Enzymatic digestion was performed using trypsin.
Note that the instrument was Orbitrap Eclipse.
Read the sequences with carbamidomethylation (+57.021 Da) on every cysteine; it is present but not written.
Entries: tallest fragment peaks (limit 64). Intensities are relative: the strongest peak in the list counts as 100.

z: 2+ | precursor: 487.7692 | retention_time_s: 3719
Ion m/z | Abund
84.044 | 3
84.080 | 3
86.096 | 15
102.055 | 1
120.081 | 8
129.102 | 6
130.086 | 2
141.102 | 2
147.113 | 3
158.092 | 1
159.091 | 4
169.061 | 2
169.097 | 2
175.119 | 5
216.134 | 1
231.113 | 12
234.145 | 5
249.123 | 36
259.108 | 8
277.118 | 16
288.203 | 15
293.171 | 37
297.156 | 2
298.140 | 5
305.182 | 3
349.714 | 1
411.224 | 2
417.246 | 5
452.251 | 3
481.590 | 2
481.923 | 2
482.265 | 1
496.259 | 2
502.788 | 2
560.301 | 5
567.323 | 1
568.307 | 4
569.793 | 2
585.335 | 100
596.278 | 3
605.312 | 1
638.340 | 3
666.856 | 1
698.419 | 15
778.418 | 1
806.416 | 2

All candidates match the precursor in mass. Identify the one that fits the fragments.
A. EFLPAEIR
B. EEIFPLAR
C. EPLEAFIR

Option A. How many b and y ions match? 8 for A, 1 for B and 2 for C.

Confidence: 0.99
Peak annotations: imm(E-H2O) 84.044; imm(L/I) 86.096; a1 102.055; imm(F) 120.081; internal-PA-CO 141.102; y1-NH3 158.092; internal-PA 169.097; y1 175.119; a2 249.123; b2-H2O 259.108; b2 277.118; y2 288.203; y5²⁺ 293.171; internal-PAE 298.140; y6²⁺ 349.714; internal-LPAE 411.224; y3 417.246; y5-H2O 567.323; y5-NH3 568.307; y5 585.335; y6 698.419